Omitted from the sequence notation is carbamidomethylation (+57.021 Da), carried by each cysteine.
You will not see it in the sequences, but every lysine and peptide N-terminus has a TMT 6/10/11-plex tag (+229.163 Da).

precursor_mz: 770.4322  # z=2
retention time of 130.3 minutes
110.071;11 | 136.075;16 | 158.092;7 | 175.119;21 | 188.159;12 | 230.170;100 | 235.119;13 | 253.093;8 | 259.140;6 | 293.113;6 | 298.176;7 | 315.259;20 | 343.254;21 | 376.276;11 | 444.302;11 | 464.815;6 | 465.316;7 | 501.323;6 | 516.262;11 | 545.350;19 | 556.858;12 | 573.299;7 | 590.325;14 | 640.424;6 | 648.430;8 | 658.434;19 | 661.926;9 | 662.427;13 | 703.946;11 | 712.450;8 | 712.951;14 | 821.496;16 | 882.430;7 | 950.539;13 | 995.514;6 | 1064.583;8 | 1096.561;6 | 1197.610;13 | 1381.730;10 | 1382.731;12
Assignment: LTTLYENLSTR (99%)
Chemical formula: C65[13C]4H115N16[15N]O22; Calculated monoisotopic mass: 1538.8507 Da; Error: -0.6 ppm; Matched intensity: 64%; Bonds covered: 8 of 10; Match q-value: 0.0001; Precursor neutral mass: 1538.850 Da
Assigned peaks: whole tag 230.170; y(1) 175.119; b(1) 343.254; a(1) 315.259; b(4) 658.434; b(3) 545.350; Y immonium 136.075; b(5) 821.496; y(5) 590.325; y(10) 1197.610; b(6) 950.539; b(2) 444.302; b(7) 1064.583; y(1)-NH3 158.092; y(7) 882.430; y(5)-NH3 573.299; y(8) 995.514; int YE 293.113; y(9) 1096.561; b(4)-H2O 640.424; y(2)-NH3 259.140

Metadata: The origin of the sample is Sus scrofa domesticus. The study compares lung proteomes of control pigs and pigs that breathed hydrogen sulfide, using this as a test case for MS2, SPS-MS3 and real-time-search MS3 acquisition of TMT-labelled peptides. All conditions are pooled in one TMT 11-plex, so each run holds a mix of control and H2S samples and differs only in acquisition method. Sample details: material: lung tissue; tmt mix: control and hydrogen sulfide inhalation lung samples; fraction: fraction 4. The protease here was trypsin. MS/MS on Orbitrap Fusion Lumos, fragmentation by HCD.